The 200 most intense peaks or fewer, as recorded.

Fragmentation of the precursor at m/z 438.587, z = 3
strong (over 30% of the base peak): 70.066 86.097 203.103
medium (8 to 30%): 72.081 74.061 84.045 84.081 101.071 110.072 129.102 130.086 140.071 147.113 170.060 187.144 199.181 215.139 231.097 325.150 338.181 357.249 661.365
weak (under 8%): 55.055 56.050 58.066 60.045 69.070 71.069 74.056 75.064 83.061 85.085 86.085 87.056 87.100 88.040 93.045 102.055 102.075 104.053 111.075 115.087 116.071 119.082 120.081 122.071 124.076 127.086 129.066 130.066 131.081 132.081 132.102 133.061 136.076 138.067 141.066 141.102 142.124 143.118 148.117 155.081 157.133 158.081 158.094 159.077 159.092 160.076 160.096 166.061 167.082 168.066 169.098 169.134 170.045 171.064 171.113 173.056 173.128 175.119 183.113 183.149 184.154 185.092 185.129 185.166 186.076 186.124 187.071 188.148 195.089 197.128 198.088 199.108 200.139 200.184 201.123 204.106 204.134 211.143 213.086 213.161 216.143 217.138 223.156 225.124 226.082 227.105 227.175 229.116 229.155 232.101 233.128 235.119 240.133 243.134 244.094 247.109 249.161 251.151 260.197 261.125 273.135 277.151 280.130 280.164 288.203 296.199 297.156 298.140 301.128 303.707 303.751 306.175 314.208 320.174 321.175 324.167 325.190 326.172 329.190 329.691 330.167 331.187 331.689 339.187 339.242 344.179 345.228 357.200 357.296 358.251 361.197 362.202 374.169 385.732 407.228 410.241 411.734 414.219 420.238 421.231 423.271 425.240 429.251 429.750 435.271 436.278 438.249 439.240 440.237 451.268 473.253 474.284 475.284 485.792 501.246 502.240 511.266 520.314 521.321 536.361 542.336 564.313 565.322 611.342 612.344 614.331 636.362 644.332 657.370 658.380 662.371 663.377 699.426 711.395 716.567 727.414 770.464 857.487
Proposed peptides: {"TELISLHYPLK": "99%"}
Mods: none | Formula: C62H100N14O17 | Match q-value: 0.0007 | Source protein: Riboflavin biosynthesis protein (R53137_KAKDMLNK_00129, A0ABN9YMJ4) | Location: 4-14 | Protein's organism: Fructobacillus tropaeoli | Observed mass: 1312.739 Da
Annotation:
60.045 → imm(S)
70.066 → imm(P)
71.069 → imm(P) isotope
74.061 → y1 2+
84.045 → imm(E-H2O)
84.081 → imm(K-NH3)
85.085 → imm(K-NH3) isotope
86.097 → imm(L/I)
87.100 → imm(L/I) isotope
102.055 → imm(E)
110.072 → imm(H)
111.075 → imm(H) isotope
129.102 → y1-H2O
130.086 → y1-NH3
136.076 → imm(Y)
147.113 → y1
148.117 → y1 isotope
173.128 → int. IS-CO
183.113 → int. IS-H2O
183.149 → int. PL-CO
184.154 → int. PL-CO isotope
199.181 → int. LI-CO
200.184 → int. LI-CO isotope
201.123 → int. IS
203.103 → a2
204.106 → a2 isotope
211.143 → int. PL
213.086 → b2-H2O
215.139 → int. EL-CO
216.143 → int. EL-CO isotope
223.156 → int. LH-CO
225.124 → int. EL-H2O
227.175 → int. LI
231.097 → b2
232.101 → b2 isotope
233.128 → int. YP-CO
243.134 → int. EL
251.151 → int. LH
260.197 → y2
261.125 → int. YP
273.135 → int. HY-CO
296.199 → int. LIS-H2O
301.128 → int. HY
314.208 → int. LIS
320.174 → int. SLH-H2O
321.175 → int. SLH-H2O isotope
326.172 → b3-H2O
329.190 → y5 2+
329.691 → y5 2+ isotope
338.181 → int. SLH
339.187 → int. SLH isotope
339.242 → y3-H2O
344.179 → b3
357.249 → y3
358.251 → y3 isotope
385.732 → y6 2+
420.238 → y7-H2O 2+
429.251 → y7 2+
429.750 → y7 2+ isotope
451.268 → int. ISLH
485.792 → y8 2+
501.246 → int. SLHY
511.266 → int. LHYP
520.314 → y4
521.321 → y4 isotope
542.336 → y9 2+
770.464 → y6
857.487 → y7

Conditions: Sample: Fructobacillus tropaeoli. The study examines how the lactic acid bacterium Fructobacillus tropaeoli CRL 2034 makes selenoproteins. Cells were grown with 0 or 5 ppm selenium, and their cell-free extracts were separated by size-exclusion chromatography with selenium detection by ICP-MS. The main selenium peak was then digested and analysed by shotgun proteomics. The sample: strain: CRL 2034; material: cell-free extract; medium: MRSf; time: 24 h growth; extract: size-exclusion chromatography selenium peak fraction, trypsin digest. Protease used: trypsin. Fragment spectra were generated by HCD and measured on Q Exactive HF.